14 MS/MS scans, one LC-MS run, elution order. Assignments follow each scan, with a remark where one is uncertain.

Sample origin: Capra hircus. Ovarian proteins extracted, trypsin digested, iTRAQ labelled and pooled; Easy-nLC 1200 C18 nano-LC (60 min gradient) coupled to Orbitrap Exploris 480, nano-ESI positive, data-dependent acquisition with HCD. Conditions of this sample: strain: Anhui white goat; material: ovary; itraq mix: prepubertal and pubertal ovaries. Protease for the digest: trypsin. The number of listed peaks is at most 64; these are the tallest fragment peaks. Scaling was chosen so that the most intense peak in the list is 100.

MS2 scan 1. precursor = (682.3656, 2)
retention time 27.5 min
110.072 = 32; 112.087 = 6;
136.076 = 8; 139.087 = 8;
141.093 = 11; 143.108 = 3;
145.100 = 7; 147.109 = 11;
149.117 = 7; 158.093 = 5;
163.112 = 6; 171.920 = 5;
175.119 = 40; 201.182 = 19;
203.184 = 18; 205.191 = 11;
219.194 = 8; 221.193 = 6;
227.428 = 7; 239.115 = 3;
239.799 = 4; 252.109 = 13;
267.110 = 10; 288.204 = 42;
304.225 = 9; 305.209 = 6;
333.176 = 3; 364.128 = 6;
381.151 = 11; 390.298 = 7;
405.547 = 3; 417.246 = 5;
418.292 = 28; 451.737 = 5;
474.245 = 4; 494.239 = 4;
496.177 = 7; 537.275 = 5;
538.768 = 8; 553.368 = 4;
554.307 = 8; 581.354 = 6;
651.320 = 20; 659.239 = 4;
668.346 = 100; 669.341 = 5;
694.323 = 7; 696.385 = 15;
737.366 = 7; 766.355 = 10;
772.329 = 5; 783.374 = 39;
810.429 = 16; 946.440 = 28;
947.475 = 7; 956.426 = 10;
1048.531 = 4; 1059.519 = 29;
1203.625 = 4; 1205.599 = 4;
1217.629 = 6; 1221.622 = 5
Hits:
1. [iTRAQ8plex]-LYN[Deamidated]NHEIR (0.99)
Modified residues: an iTRAQ 8-plex tag on the N-terminus and deamidation on N3
Fragment matches: [(175.119, "y1"), (288.204, "y2"), (417.246, "y3"), (554.307, "y4"), (668.346, "y5"), (783.374, "y6"), (946.440, "y7"), (418.292, "b1"), (581.354, "b2"), (696.385, "b3"), (810.429, "b4"), (947.475, "b5"), (474.245, "b5^2+"), (538.768, "b6^2+"), (158.093, "y1-17"), (537.275, "y4-17"), (651.320, "y5-17"), (766.355, "y6-17"), (1059.519, "b6-17"), (390.298, "a1"), (553.368, "a2"), (239.115, "int(HE-28)"), (252.109, "int(NH)"), (267.110, "int(HE)"), (381.151, "int(NHE)"), (494.239, "int(NHEI)"), (496.177, "int(N[Deamidated]NHE)"), (110.072, "imm H"), (112.087, "imm R-17"), (136.076, "imm Y")]

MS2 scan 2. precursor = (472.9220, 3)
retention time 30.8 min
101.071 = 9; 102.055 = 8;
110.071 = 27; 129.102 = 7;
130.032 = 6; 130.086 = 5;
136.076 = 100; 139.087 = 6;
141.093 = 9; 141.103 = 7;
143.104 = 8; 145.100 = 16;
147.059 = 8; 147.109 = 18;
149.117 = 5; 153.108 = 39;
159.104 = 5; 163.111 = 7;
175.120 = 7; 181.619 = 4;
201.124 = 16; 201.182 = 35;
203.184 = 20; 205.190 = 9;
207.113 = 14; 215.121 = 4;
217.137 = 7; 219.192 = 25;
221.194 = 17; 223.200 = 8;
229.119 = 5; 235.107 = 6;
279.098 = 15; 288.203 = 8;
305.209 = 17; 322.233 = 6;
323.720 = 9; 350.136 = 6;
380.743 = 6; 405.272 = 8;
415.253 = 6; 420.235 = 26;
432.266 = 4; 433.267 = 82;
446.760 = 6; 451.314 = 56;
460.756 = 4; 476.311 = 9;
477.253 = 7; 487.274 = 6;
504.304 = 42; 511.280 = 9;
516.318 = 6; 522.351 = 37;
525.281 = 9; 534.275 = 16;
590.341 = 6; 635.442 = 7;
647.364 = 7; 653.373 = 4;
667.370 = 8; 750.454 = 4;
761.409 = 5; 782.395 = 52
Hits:
1. [iTRAQ8plex]-DLGC[Propionamide]HVELR (0.40)
Fragment matches: [(175.120, "y1"), (288.203, "y2"), (516.318, "y4"), (653.373, "y5"), (420.235, "b1"), (590.341, "b3"), (102.055, "imm E"), (110.071, "imm H")]

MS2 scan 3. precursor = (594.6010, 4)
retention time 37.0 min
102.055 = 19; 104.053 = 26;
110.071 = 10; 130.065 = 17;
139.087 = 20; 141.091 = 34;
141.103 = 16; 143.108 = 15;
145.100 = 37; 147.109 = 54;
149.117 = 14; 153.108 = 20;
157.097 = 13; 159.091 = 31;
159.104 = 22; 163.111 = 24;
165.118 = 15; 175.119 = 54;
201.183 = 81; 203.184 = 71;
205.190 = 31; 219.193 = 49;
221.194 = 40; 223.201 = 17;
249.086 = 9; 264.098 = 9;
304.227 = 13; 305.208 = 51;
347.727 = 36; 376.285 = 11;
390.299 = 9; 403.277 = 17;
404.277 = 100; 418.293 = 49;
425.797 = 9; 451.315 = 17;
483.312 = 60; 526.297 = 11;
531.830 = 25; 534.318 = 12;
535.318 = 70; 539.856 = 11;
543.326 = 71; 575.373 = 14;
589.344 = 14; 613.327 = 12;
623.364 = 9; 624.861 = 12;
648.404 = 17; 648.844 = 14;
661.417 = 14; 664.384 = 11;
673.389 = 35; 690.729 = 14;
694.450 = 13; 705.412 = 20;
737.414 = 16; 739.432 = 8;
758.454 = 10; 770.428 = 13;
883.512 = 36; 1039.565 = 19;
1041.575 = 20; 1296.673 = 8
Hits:
1. [iTRAQ8plex]-IK[iTRAQ8plex]DIAWTEDSK[iTRAQ8plex]R picked at isotope +1 (0.99)
Modified residues: an iTRAQ 8-plex tag on the N-terminus, an iTRAQ 8-plex tag on K2 and an iTRAQ 8-plex tag on K11
Fragment matches: [(175.119, "y1"), (694.450, "y3"), (347.727, "y3^2+"), (1039.565, "y6"), (613.327, "y7^2+"), (1296.673, "y8"), (648.844, "y8^2+"), (418.293, "b1"), (425.797, "b2^2+"), (483.312, "b3^2+"), (539.856, "b4^2+"), (575.373, "b5^2+"), (390.299, "a1"), (661.417, "int(K[iTRAQ8plex]DI)"), (102.055, "imm E"), (159.091, "imm W"), (305.208, "intact tag")]

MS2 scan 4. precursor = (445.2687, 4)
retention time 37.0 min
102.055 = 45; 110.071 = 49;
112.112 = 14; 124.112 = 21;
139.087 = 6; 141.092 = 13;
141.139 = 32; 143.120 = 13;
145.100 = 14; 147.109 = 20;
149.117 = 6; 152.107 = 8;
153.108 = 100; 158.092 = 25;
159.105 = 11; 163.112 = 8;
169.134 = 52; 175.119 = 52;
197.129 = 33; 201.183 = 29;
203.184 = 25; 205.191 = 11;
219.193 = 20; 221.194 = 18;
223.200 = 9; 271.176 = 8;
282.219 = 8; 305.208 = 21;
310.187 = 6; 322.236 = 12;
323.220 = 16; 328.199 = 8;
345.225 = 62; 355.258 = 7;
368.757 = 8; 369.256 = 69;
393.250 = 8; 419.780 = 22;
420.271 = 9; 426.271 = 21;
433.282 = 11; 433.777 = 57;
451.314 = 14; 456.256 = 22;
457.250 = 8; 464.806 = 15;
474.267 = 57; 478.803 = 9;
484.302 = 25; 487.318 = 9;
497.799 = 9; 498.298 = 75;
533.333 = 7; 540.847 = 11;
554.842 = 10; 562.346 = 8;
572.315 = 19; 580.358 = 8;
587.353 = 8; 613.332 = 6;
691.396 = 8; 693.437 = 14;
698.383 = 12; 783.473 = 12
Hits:
1. [iTRAQ8plex]-K[iTRAQ8plex]EELT[Dehydrated]LEGIR (0.90)
Modified residues: an iTRAQ 8-plex tag on the N-terminus, an iTRAQ 8-plex tag on K1 and dehydration on T5
Fragment matches: [(175.119, "y1"), (345.225, "y3"), (474.267, "y4"), (587.353, "y5"), (783.473, "y7"), (369.256, "b1^2+"), (433.777, "b2^2+"), (498.298, "b3^2+"), (554.842, "b4^2+"), (158.092, "y1-17"), (271.176, "y2-17"), (328.199, "y3-17"), (456.256, "y4-18"), (102.055, "imm E")]

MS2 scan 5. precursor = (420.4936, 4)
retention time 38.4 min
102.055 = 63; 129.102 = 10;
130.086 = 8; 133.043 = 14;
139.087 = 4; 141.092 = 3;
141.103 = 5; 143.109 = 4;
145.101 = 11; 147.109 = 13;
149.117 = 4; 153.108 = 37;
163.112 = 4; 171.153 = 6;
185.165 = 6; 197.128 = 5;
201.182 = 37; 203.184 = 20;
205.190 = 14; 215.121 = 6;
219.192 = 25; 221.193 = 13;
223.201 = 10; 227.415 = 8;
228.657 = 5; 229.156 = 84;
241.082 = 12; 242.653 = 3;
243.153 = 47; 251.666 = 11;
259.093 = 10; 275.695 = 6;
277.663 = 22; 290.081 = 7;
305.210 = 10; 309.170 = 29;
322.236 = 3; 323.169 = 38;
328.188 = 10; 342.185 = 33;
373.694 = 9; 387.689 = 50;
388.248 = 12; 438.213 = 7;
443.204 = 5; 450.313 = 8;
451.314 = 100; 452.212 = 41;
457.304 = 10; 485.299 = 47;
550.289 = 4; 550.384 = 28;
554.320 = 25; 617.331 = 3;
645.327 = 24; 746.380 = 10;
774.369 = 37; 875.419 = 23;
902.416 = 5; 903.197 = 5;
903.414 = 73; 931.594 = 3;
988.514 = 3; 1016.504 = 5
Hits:
1. [iTRAQ8plex]-T[Dehydrated]PC[Carbamidomethyl]EEILVK[iTRAQ8plex] (0.90)
Modified residues: an iTRAQ 8-plex tag on the N-terminus, dehydration on T1, carbamidomethylation on C3 and an iTRAQ 8-plex tag on K9
Fragment matches: [(451.314, "y1"), (550.384, "y2"), (275.695, "y2^2+"), (388.248, "b1"), (485.299, "b2"), (645.327, "b3"), (774.369, "b4"), (903.414, "b5"), (1016.504, "b6"), (457.304, "a2"), (617.331, "a3"), (746.380, "a4"), (875.419, "a5"), (102.055, "imm E"), (133.043, "imm C(cam)"), (305.210, "intact tag")]

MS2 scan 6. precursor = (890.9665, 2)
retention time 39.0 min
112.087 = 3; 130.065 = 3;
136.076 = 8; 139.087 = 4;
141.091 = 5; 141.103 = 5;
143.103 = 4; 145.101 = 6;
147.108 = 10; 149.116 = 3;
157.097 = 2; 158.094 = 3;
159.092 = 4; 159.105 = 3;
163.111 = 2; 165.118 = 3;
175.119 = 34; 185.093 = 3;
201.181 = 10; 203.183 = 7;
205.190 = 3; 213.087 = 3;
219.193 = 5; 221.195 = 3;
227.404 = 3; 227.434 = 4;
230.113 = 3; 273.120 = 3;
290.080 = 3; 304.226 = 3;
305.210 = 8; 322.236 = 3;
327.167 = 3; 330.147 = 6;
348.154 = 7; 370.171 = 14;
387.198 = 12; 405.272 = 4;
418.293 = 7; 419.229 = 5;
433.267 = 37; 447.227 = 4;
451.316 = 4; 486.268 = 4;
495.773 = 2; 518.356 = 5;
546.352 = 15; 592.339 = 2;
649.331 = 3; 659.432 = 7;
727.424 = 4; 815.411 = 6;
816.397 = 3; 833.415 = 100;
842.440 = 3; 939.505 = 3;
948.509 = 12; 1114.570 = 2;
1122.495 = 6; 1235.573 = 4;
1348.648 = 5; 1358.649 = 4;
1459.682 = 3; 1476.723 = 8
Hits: unknown

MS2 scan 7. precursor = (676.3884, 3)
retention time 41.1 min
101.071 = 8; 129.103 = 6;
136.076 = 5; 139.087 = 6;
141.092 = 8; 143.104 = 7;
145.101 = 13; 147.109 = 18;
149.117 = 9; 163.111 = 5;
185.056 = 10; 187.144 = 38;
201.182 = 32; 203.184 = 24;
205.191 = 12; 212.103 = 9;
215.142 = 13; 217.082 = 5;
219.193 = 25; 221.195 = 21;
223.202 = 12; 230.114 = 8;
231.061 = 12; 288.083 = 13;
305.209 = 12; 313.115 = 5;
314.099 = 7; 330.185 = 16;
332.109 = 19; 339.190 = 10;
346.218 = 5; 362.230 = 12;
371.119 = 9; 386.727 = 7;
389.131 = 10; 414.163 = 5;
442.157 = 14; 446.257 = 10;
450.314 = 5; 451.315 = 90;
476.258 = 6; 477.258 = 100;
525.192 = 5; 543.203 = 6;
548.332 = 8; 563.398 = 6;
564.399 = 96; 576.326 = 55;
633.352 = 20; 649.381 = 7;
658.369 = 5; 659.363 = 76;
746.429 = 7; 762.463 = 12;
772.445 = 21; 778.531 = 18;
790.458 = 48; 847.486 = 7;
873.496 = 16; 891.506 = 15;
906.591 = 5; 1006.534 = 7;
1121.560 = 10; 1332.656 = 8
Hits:
1. [iTRAQ8plex]-GDVTITN[Deamidated]DGATILK[iTRAQ8plex] (0.95)
Modified residues: an iTRAQ 8-plex tag on the N-terminus, deamidation on N7 and an iTRAQ 8-plex tag on K14
Fragment matches: [(451.315, "y1"), (564.399, "y2"), (778.531, "y4"), (906.591, "y6"), (362.230, "b1"), (477.258, "b2"), (576.326, "b3"), (790.458, "b5"), (891.506, "b6"), (1006.534, "b7"), (1121.560, "b8"), (659.363, "b4-18"), (772.445, "b5-18"), (873.496, "b6-18"), (1332.656, "b11-18"), (548.332, "a3"), (762.463, "a5"), (212.103, "int(GAT-18)"), (217.082, "int(TN[Deamidated])"), (230.114, "int(GAT)"), (231.061, "int(N[Deamidated]D)"), (288.083, "int(N[Deamidated]DG)"), (314.099, "int(TN[Deamidated]D-18)"), (332.109, "int(TN[Deamidated]D)"), (389.131, "int(TN[Deamidated]DG)"), (305.209, "intact tag")]

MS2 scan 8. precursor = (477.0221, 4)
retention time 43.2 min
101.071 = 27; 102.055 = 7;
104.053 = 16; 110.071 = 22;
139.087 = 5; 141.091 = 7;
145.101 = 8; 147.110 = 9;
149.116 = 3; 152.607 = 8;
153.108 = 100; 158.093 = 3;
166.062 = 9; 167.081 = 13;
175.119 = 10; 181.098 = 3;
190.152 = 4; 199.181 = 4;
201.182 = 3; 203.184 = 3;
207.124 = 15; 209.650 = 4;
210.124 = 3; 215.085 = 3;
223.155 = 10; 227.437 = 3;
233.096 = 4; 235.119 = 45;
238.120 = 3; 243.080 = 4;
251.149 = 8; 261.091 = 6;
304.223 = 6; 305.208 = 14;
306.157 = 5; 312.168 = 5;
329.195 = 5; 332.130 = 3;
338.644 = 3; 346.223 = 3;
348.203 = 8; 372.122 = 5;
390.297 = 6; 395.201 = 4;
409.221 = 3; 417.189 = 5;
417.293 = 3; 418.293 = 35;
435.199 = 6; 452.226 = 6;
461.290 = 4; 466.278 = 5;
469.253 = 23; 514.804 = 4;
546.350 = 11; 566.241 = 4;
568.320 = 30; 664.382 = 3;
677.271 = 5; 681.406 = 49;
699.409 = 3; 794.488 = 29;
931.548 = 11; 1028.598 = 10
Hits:
1. [iTRAQ8plex]-LQMEAPHIIVGT[Dehydrated]PGR (0.90)
Modified residues: an iTRAQ 8-plex tag on the N-terminus and dehydration on T12
Fragment matches: [(175.119, "y1"), (329.195, "y3"), (469.253, "y5"), (568.320, "y6"), (681.406, "y7"), (794.488, "y8"), (931.548, "y9"), (466.278, "y9^2+"), (1028.598, "y10"), (514.804, "y10^2+"), (418.293, "b1"), (546.350, "b2"), (158.093, "y1-17"), (312.168, "y3-17"), (395.201, "y4-17"), (452.226, "y5-17"), (664.382, "y7-17"), (390.297, "a1"), (181.098, "int(T[Dehydrated]P)"), (207.124, "int(PH-28)"), (223.155, "int(HI-28)"), (233.096, "int(ME-28)"), (235.119, "int(PH)"), (238.120, "int(GT[Dehydrated]P)"), (243.080, "int(ME-18)"), (251.149, "int(HI)"), (261.091, "int(ME)"), (306.157, "int(APH)"), (332.130, "int(MEA)"), (348.203, "int(PHI)"), (435.199, "int(EAPH)"), (461.290, "int(PHII)"), (101.071, "imm Q"), (102.055, "imm E"), (104.053, "imm M"), (110.071, "imm H")]

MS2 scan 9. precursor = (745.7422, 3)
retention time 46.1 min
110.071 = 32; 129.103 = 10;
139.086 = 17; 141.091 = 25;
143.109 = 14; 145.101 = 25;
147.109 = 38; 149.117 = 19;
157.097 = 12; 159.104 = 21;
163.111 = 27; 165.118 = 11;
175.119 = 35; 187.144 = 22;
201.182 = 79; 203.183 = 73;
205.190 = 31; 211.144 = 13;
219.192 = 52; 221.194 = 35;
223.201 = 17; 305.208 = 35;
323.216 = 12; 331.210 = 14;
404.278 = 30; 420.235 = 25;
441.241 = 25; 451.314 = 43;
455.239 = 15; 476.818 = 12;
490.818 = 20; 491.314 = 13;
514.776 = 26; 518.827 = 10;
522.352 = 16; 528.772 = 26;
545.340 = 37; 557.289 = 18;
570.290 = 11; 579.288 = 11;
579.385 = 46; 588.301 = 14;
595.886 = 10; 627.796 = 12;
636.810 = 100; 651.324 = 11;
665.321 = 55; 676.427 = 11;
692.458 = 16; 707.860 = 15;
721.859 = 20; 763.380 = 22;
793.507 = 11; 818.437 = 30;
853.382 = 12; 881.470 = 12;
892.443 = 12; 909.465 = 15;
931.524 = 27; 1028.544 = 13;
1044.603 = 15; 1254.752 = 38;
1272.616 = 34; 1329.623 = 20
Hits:
1. [iTRAQ8plex]-DREGFFTN[Deamidated]GLTLGAK[iTRAQ8plex] (0.99)
Modified residues: an iTRAQ 8-plex tag on the N-terminus, deamidation on N8 and an iTRAQ 8-plex tag on K15
Fragment matches: [(451.314, "y1"), (522.352, "y2"), (579.385, "y3"), (692.458, "y4"), (793.507, "y5"), (420.235, "b1"), (909.465, "b5"), (455.239, "b5^2+"), (528.772, "b6^2+"), (579.288, "b7^2+"), (1272.616, "b8"), (636.810, "b8^2+"), (1329.623, "b9"), (665.321, "b9^2+"), (721.859, "b10^2+"), (892.443, "b5-17"), (570.290, "b7-18^2+"), (627.796, "b8-18^2+"), (763.380, "b11-18^2+"), (881.470, "a5")]

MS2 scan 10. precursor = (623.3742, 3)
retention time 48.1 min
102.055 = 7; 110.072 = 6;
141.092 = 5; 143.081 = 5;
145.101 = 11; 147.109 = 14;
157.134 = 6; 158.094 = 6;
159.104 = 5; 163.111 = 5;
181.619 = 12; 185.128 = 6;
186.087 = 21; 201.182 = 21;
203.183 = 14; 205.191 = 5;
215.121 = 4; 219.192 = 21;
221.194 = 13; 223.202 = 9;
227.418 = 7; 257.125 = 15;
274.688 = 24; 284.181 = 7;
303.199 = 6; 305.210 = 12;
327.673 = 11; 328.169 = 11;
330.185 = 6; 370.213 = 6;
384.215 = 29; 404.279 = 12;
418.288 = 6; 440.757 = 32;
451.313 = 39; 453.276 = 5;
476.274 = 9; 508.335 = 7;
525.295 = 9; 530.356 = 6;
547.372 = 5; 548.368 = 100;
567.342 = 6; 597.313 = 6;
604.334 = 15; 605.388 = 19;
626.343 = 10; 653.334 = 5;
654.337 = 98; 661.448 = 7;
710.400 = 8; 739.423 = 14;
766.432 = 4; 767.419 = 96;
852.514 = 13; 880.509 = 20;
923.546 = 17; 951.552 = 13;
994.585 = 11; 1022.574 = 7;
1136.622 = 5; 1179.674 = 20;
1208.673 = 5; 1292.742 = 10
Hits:
1. [iTRAQ8plex]-YE[Carbamidomethyl]ILAANAIPK[iTRAQ8plex] (0.50)
Fragment matches: [(451.313, "y1"), (548.368, "y2"), (274.688, "y2^2+"), (661.448, "y3"), (654.337, "b2"), (767.419, "b3"), (880.509, "b4"), (951.552, "b5"), (1022.574, "b6"), (1136.622, "b7"), (530.356, "y2-18"), (626.343, "a2"), (739.423, "a3"), (852.514, "a4"), (923.546, "a5"), (994.585, "a6"), (143.081, "int(AA)"), (157.134, "int(LA-28)"), (185.128, "int(LA)"), (186.087, "int(AN)"), (257.125, "int(AAN)"), (305.210, "intact tag")]

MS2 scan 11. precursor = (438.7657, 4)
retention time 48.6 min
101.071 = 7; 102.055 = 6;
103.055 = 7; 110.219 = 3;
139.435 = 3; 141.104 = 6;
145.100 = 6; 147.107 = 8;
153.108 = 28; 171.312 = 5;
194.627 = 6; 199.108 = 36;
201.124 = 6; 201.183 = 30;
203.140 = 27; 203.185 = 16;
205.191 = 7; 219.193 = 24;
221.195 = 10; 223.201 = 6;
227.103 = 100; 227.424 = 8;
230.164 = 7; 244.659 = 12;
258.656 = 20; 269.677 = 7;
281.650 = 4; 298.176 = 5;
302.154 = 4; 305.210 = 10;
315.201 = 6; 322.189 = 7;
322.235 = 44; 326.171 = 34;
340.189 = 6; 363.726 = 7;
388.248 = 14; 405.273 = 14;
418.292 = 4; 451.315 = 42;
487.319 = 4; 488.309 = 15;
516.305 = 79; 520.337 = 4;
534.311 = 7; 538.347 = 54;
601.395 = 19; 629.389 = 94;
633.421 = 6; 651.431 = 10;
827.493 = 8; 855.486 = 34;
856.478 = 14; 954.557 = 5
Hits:
1. [iTRAQ8plex]-T[Dehydrated]QIPEVFLSK[iTRAQ8plex] (0.90)
Modified residues: an iTRAQ 8-plex tag on the N-terminus, dehydration on T1 and an iTRAQ 8-plex tag on K10
Fragment matches: [(451.315, "y1"), (538.347, "y2"), (269.677, "y2^2+"), (651.431, "y3"), (388.248, "b1"), (516.305, "b2"), (629.389, "b3"), (855.486, "b5"), (954.557, "b6"), (520.337, "y2-18"), (633.421, "y3-18"), (488.309, "a2"), (601.395, "a3"), (827.493, "a5"), (199.108, "int(PE-28)"), (201.124, "int(LS)"), (227.103, "int(PE)"), (326.171, "int(PEV)"), (101.071, "imm Q"), (102.055, "imm E"), (305.210, "intact tag")]

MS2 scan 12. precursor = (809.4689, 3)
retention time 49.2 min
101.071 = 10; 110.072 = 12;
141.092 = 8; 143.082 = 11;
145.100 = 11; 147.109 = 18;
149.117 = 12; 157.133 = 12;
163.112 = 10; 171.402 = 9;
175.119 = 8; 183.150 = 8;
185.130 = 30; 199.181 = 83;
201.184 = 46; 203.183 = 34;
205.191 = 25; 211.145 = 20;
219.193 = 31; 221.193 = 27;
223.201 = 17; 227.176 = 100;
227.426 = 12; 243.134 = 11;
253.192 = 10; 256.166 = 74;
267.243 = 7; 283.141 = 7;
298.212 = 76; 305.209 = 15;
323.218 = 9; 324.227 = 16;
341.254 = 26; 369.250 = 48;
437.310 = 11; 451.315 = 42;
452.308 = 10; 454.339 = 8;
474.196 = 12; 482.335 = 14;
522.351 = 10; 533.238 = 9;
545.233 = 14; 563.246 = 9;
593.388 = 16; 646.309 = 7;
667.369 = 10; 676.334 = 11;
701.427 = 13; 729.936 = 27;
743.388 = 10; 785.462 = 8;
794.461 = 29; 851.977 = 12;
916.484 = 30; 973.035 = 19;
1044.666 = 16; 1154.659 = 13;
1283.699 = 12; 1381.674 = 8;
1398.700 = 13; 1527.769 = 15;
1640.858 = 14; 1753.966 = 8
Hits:
1. LLAALLEDEGGSGRPLLQAAK[iTRAQ8plex] (0.99)
Modified residues: an iTRAQ 8-plex tag on K21
Fragment matches: [(451.315, "y1"), (522.351, "y2"), (593.388, "y3"), (1044.666, "y7"), (701.427, "y11^2+"), (729.936, "y12^2+"), (794.461, "y13^2+"), (851.977, "y14^2+"), (916.484, "y15^2+"), (973.035, "y16^2+"), (227.176, "b2"), (298.212, "b3"), (369.250, "b4"), (482.335, "b5"), (785.462, "y13-18^2+"), (199.181, "a2"), (341.254, "a4"), (454.339, "a5"), (143.082, "int(AA)"), (157.133, "int(LA-28)"), (183.150, "int(PL-28)"), (185.130, "int(LA)"), (211.145, "int(PL)"), (243.134, "int(LE)"), (256.166, "int(LAA)"), (324.227, "int(PLL)"), (101.071, "imm Q")]

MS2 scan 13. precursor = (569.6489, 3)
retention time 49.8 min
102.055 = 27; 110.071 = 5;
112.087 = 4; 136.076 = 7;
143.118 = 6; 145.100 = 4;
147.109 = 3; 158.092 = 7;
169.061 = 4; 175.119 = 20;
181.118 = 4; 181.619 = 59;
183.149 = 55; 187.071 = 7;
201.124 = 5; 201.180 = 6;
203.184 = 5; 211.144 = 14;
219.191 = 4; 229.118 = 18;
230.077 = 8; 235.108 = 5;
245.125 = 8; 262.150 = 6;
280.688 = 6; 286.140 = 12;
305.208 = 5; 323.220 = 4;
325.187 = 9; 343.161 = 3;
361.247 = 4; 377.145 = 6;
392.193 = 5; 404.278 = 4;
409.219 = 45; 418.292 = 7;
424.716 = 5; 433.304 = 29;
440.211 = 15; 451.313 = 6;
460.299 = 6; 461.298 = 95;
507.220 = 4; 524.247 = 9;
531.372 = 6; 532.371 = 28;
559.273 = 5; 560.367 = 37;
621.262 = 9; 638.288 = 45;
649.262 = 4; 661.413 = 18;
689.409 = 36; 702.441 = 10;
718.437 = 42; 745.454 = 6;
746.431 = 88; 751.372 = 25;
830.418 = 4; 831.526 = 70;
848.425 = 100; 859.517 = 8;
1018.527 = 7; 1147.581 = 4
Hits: no reliable match

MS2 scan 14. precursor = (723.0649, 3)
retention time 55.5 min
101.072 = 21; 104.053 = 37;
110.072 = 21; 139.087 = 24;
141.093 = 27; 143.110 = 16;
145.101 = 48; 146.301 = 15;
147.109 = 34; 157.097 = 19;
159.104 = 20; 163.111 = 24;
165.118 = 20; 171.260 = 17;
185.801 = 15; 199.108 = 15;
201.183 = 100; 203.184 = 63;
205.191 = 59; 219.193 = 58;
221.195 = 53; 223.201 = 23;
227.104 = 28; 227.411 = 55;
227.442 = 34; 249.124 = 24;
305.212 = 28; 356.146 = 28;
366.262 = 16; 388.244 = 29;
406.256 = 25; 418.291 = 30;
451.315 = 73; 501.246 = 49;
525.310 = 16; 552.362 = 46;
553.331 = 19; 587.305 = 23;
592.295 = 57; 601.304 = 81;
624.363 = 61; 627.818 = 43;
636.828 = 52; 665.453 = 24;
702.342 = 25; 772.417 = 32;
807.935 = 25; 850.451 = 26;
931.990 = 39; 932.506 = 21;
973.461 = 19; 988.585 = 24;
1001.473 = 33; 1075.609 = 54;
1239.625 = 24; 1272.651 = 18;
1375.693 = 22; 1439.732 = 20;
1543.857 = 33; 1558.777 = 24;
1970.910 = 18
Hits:
1. [iTRAQ8plex]-TFAPEEISAMVLTK[iTRAQ8plex] with a sodium ion in place of a proton (+21.982 Da) (unlocalised) (0.90)
Fragment matches: [(451.315, "y1"), (552.362, "y2"), (665.453, "y3"), (1543.857, "y11"), (772.417, "y11^2+"), (807.935, "y12^2+"), (406.256, "b1"), (553.331, "b2"), (624.363, "b3"), (850.451, "b5"), (1001.473, "b6"), (1272.651, "b9"), (104.053, "imm M"), (305.212, "intact tag")]